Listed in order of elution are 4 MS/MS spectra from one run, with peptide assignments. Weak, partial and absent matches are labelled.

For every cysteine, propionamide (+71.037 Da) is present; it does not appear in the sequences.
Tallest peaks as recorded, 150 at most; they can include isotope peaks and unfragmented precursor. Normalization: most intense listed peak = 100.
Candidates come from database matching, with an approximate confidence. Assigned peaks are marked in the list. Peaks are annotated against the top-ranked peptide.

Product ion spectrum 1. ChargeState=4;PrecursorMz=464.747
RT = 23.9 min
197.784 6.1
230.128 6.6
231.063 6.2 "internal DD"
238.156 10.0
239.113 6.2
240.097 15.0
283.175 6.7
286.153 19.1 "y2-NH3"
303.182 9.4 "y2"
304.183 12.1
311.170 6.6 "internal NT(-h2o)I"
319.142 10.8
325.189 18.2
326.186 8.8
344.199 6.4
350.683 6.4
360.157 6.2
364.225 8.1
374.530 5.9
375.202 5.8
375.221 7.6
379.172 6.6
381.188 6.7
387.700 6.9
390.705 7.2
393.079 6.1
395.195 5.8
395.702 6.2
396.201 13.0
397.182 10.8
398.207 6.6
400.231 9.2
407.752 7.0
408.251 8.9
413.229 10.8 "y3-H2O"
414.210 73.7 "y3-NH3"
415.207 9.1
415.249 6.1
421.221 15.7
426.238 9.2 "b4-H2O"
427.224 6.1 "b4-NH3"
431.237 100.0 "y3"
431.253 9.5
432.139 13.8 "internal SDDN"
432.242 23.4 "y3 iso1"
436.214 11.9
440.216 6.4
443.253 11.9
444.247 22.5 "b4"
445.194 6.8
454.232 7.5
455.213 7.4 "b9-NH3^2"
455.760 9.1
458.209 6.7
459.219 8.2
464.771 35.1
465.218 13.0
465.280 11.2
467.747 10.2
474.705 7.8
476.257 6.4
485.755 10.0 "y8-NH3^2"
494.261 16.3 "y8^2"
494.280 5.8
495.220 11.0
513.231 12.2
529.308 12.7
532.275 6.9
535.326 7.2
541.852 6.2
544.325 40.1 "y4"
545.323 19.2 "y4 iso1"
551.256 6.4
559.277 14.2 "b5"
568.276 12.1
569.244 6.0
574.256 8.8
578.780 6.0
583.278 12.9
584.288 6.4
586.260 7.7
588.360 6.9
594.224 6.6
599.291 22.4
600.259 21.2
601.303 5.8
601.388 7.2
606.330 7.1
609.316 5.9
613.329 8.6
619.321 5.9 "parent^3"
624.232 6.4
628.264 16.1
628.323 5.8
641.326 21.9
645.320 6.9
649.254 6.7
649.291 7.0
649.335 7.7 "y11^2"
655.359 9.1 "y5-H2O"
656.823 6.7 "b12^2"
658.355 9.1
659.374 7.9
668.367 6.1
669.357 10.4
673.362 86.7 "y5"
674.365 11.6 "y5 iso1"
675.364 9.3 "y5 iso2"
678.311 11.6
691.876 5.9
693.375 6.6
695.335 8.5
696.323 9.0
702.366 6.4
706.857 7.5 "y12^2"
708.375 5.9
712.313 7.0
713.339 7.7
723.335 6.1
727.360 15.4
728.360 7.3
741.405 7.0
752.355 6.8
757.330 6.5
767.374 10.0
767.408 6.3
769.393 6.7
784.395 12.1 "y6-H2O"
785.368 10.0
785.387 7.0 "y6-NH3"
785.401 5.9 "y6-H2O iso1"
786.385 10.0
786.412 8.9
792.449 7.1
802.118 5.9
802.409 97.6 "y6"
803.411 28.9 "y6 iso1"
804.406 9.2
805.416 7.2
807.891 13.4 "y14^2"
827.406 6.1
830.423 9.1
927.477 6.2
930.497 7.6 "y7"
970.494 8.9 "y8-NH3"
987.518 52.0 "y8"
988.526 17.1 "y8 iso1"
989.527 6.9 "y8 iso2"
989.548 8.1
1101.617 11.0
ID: KLSDDNT(-h2o)IGKEEIQQR
How sure: 0.75
Runners-up: KLSDD(-h2o)NTIGKEEIQQR (0.10); something unlisted (0.15)

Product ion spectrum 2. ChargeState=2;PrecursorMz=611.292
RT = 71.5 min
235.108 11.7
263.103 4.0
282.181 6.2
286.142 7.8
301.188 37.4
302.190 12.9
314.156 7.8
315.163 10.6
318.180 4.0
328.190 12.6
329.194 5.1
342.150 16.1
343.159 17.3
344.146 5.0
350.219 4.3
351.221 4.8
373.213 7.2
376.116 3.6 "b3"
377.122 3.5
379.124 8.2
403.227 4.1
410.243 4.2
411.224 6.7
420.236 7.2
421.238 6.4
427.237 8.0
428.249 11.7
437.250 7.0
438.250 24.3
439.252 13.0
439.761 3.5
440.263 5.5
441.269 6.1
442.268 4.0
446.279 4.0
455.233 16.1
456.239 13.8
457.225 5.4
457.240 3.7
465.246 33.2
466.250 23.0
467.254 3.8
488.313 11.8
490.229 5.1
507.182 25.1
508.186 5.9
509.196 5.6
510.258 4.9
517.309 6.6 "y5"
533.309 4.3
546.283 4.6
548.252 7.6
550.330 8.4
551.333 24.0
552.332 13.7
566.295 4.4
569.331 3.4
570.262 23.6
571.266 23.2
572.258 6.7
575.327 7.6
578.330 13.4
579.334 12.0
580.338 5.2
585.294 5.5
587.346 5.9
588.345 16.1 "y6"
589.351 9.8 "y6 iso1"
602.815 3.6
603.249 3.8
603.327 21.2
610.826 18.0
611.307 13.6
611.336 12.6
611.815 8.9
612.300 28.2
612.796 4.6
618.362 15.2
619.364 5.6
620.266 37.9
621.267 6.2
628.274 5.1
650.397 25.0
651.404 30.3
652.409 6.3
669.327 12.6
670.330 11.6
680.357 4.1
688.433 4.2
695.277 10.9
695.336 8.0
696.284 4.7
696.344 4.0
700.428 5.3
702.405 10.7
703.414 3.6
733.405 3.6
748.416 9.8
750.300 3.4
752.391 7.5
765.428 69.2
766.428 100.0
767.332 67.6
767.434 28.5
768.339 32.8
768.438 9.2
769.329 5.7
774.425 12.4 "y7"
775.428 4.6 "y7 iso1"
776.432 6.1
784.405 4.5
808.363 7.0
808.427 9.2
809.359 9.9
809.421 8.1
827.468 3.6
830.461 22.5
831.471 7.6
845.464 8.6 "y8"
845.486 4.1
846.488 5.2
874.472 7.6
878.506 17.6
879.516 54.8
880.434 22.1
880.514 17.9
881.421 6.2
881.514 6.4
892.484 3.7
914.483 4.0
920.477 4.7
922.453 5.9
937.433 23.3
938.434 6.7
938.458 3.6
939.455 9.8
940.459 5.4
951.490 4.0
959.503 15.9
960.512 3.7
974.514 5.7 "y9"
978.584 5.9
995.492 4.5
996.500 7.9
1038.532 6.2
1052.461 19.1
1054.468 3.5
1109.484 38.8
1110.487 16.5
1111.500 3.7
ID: DMEAWAASLAR picked at isotope +1
How sure: 0.80
Runners-up: something unlisted (0.20)

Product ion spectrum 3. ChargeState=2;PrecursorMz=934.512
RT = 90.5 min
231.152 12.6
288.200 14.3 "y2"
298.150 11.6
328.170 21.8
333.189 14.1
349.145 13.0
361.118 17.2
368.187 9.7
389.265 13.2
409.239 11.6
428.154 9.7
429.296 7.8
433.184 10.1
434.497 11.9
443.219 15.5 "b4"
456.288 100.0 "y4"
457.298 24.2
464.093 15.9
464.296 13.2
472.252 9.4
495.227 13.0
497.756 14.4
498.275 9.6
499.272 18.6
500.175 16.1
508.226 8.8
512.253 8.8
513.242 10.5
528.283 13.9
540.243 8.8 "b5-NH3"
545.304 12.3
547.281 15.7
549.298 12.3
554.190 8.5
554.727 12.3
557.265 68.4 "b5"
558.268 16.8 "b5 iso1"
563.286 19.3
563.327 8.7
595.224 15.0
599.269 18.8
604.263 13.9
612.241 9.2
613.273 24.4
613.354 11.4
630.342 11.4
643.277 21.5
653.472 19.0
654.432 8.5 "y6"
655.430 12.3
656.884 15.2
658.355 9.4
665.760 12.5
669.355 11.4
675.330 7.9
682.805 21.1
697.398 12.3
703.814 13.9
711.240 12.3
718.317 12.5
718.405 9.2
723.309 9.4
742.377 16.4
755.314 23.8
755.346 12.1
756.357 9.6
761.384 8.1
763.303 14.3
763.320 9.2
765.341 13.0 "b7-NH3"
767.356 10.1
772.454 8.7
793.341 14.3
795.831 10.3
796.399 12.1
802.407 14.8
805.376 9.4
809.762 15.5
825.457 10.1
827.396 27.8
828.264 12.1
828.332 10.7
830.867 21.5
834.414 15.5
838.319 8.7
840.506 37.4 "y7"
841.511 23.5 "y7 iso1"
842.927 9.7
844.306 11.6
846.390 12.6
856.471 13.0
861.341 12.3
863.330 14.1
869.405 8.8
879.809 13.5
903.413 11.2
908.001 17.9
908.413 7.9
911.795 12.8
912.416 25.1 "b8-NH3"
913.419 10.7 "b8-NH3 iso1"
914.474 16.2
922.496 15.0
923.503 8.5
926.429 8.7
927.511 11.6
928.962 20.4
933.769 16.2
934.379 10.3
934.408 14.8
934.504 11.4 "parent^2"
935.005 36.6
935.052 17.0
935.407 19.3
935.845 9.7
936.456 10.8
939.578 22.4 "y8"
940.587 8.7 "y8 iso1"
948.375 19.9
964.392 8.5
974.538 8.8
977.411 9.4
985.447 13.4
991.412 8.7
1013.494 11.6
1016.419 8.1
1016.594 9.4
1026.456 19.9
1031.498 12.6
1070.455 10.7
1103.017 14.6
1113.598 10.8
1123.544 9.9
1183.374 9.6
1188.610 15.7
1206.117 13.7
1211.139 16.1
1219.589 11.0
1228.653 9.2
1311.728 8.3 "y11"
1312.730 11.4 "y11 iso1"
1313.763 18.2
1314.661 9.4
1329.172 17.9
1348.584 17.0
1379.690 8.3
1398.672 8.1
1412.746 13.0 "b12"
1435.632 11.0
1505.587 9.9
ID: SQLNNPQFVWVVPALR
How sure: 0.40
Runners-up: something unlisted (0.60)

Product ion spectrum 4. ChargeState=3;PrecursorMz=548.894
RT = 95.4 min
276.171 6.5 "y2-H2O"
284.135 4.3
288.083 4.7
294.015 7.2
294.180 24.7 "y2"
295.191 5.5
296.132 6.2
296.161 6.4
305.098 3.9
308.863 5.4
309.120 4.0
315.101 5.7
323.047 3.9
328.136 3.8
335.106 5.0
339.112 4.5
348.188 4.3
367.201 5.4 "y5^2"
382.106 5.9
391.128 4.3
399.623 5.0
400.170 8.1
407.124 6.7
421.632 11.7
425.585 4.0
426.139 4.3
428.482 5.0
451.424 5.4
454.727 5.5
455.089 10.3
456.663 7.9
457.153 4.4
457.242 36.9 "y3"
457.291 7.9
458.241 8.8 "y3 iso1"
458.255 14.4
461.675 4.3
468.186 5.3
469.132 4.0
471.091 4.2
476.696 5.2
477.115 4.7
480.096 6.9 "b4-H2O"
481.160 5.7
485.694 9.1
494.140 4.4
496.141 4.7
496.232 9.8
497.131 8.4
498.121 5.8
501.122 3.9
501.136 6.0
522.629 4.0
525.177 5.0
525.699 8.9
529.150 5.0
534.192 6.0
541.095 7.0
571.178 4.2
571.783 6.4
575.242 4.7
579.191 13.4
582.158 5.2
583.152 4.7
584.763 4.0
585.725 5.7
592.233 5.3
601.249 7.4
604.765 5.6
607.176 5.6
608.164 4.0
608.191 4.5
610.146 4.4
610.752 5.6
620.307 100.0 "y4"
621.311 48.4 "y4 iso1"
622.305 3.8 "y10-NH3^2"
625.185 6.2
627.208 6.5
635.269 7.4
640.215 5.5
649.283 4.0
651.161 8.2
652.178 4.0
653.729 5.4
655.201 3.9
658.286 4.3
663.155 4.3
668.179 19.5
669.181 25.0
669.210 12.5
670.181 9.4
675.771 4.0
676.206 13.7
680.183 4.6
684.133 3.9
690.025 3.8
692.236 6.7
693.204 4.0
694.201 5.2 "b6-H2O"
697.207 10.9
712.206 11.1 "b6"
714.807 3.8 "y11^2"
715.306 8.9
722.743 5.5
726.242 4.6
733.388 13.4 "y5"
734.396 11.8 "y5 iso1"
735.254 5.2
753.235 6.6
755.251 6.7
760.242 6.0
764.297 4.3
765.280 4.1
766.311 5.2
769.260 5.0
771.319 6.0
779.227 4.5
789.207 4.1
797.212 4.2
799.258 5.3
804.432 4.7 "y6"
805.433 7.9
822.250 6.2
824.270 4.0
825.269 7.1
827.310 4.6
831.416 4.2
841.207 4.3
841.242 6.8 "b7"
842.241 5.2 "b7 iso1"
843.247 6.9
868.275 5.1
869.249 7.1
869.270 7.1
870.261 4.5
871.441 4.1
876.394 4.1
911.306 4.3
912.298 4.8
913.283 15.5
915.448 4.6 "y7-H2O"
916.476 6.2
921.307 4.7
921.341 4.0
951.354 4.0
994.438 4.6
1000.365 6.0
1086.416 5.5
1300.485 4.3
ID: DTDIVDEAIYYFK with an iron(III) ion in place of three protons (+52.911 Da) (unlocalised)
How sure: 0.90

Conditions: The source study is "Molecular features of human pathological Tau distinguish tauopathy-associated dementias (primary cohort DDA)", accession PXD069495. The sample is from Homo sapiens. The sample: material: cerebral cortex; clinical group: chronic traumatic encephalopathy; extract: sarkosyl-insoluble fraction. Digest: trypsin. The spectra were recorded on timsTOF Pro.